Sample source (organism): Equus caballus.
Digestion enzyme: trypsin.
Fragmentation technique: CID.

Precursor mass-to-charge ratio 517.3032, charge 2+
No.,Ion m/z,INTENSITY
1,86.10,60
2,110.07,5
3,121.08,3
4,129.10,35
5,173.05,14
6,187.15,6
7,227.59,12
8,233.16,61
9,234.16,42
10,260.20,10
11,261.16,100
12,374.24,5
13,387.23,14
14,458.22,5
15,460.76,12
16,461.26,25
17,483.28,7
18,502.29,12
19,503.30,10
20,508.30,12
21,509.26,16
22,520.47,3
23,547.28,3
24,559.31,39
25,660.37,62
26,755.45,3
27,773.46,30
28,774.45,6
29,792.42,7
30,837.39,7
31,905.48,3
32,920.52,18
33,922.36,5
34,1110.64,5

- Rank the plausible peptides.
  - LFLTGQVGAK [firm, 99%]

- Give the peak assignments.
  imm. L/I = 86.10; y1-H2O = 129.10; a2 = 233.16; b2 = 261.16; b3 = 374.24; y8(2+) = 387.23; y9(2+) = 460.76; precursor-H2O(2+) = 508.30; y6 = 559.31; b6 = 660.37; y8-H2O = 755.45; y8 = 773.46; y9 = 920.52

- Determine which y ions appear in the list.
  y6, y8 and y9.

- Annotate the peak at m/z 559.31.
  That's y6 at m/z 559.31, in other words the last 6 residues (GQVGAK), charge 1+.